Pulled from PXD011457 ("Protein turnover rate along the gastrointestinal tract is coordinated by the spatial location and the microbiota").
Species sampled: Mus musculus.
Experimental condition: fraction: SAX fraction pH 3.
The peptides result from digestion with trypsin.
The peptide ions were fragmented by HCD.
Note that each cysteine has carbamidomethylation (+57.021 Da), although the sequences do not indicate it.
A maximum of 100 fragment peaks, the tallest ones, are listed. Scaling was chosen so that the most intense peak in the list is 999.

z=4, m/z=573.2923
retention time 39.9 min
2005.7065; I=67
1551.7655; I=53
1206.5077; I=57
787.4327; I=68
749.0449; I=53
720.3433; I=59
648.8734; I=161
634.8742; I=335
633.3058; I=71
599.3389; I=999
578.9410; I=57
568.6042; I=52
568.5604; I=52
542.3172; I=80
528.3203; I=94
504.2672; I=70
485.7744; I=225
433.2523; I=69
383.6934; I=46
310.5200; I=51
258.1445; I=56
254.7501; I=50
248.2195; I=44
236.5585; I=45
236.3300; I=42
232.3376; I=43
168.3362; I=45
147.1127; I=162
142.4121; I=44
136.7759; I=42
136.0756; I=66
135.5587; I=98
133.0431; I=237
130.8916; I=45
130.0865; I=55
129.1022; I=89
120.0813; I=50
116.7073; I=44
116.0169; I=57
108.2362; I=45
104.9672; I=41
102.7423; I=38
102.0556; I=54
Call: SDRLRTIQLNVCNSEEVEK [90%]
PTMs: only the fixed ones
Precursor mass error: +0.8 ppm
Protein: D-beta-hydroxybutyrate dehydrogenase, mitochondrial (Bdh1, Q80XN0)
Residues: 104-122
Organism: Mus musculus
Order not fixed by the main ion series: S1-Q8, C12-N13, E16-E18
Annotated peaks: 599.3389 -> b_10 2+ | 133.0431 -> imm(C(cam)) | 485.7744 -> b_8 2+ | 147.1127 -> y_1 | 648.8734 -> b_11 2+ | 129.1022 -> y_1-H2O | 542.3172 -> b_9 2+ | 633.3058 -> y_5 | 504.2672 -> y_4 | 720.3433 -> y_6 | 258.1445 -> y_2-H2O | 130.0865 -> y_1-NH3 | 102.0556 -> imm(E)